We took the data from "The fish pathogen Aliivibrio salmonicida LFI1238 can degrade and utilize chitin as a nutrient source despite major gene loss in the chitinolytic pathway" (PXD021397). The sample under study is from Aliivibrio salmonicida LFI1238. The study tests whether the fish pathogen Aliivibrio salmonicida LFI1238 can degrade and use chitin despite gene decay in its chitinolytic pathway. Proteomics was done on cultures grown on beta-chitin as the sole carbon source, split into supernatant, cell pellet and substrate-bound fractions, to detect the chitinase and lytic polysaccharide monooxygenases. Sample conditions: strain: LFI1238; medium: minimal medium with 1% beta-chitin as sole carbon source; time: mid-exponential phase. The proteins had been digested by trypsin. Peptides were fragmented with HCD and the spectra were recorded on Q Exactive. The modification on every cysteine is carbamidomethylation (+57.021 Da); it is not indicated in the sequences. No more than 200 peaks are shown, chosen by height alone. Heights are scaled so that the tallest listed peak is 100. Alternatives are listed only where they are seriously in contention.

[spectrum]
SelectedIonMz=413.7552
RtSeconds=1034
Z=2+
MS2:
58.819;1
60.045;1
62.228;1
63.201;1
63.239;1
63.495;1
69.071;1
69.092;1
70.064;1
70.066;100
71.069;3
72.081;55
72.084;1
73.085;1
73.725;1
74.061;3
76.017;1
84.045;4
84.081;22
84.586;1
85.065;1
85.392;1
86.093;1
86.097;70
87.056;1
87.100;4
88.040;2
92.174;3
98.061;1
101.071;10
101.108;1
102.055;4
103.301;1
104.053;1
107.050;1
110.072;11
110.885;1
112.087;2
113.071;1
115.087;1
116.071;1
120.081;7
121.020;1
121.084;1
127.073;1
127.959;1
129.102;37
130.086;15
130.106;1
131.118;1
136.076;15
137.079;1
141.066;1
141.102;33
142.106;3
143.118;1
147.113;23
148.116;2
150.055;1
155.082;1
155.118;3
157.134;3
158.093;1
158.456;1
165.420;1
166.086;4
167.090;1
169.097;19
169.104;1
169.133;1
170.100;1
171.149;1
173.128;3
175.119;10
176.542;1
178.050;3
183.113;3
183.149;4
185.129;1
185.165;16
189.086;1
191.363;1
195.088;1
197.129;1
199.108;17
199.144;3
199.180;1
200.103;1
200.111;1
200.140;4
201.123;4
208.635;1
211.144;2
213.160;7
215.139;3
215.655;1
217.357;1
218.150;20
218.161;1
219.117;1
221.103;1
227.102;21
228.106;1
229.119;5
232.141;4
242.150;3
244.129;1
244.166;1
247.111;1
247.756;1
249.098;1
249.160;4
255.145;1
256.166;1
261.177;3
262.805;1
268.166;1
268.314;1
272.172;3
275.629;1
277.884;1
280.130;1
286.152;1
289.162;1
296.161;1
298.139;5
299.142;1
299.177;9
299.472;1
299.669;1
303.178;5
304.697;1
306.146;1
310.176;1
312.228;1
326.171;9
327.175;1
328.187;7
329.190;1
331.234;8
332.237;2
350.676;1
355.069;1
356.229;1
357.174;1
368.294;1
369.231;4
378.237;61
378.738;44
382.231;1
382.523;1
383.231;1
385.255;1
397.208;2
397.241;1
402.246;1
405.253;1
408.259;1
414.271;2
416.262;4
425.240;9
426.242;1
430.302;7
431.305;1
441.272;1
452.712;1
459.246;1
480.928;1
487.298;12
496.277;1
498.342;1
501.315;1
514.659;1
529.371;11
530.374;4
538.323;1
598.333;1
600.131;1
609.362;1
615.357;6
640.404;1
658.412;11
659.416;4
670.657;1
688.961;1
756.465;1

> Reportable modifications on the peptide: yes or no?
No modification to report.

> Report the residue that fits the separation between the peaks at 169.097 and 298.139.
Measured gap 129.042 versus residue mass 129.043: a match to glutamate (E).

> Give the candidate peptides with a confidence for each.
APEVVIAK [99%]

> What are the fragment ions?
70.066 imm(P), 71.069 imm(P) isotope, 72.081 imm(V), 73.085 imm(V) isotope, 84.045 imm(E-H2O), 84.081 imm(K-NH3), 86.097 imm(L/I), 87.100 imm(L/I) isotope, 101.108 imm(K), 102.055 imm(E), 129.102 y1-H2O, 130.086 y1-NH3, 130.106 y1-H2O isotope, 141.102 a2, 142.106 a2 isotope, 147.113 y1, 148.116 y1 isotope, 157.134 internal IA-CO, 169.097 b2, 170.100 b2 isotope, 171.149 internal VV-CO, 185.129 internal IA, 199.108 internal PE-CO, 199.144 internal VV, 200.140 y2-H2O, 201.123 y2-NH3, 215.655 y4(2+), 218.150 y2, 227.102 internal PE, 228.106 internal PE isotope, 229.119 internal EV, 280.130 b3-H2O, 298.139 b3, 299.142 b3 isotope, 310.176 internal EVV-H2O, 312.228 internal VVI, 326.171 internal PEV, 327.175 internal PEV isotope, 328.187 internal EVV, 329.190 internal EVV isotope, 331.234 y3, 332.237 y3 isotope, 369.231 y7-H2O(2+), 378.237 y7(2+), 378.738 y7(2+) isotope, 397.208 b4, 425.240 internal PEVV, 426.242 internal PEVV isotope, 430.302 y4, 431.305 y4 isotope, 441.272 internal EVVI, 496.277 b5, 529.371 y5, 530.374 y5 isotope, 538.323 internal PEVVI, 609.362 b6, 640.404 y6-H2O, 658.412 y6, 659.416 y6 isotope
Another precursor seems to contribute: VLQAIAGR/2 at m/z 414.26, with 175.119 y1, 213.160 b2, 232.141 y2, 303.178 y3, 416.262 y4, 487.298 y5, 615.357 y6